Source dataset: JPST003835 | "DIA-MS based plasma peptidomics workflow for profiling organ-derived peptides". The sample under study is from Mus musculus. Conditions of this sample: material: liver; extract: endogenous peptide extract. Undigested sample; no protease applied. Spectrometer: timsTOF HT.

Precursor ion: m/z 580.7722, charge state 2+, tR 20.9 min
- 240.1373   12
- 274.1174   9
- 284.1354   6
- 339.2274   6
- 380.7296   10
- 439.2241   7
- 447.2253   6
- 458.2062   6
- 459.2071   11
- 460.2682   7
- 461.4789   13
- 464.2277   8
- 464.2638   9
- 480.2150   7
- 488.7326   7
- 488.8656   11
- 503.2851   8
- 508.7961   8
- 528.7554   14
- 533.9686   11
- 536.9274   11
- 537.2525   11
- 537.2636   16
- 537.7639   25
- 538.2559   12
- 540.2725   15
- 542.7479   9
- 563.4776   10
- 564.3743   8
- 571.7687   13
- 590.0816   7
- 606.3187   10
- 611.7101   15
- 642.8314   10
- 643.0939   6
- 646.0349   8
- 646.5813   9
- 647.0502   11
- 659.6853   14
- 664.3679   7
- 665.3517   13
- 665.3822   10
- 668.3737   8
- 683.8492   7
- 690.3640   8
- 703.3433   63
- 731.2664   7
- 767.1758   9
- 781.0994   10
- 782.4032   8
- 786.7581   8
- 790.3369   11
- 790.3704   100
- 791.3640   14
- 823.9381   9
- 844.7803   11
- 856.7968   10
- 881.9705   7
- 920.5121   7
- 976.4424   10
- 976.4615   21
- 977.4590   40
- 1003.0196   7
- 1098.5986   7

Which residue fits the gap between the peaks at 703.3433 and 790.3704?
Between the peaks lies a gap of 87.0271, matching serine (S), for which the residue mass is 87.0320.

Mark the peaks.
mz,ion
790.3704,y6
703.3433,y5
976.4615,y7
540.2725,y4
571.7687,parent-H2O++
537.2525,y8++
488.7326,y7++
439.2241,y3
480.2150,y7-NH3++
458.2062,b4

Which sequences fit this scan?
SPWSYTTYR
Confidence: 99%

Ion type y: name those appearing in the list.
y3, y4, y5, y6, y7 and y8.

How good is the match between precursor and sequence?
By calculation the m/z is 580.7722, which means an error of 0.0 ppm.

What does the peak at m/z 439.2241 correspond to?
The identity of the m/z 439.2241 peak is y3: the last 3 residues (TYR), charge 1+.

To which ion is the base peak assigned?
m/z 790.3704 represents y6, namely the last 6 residues (SYTTYR), charge 1+.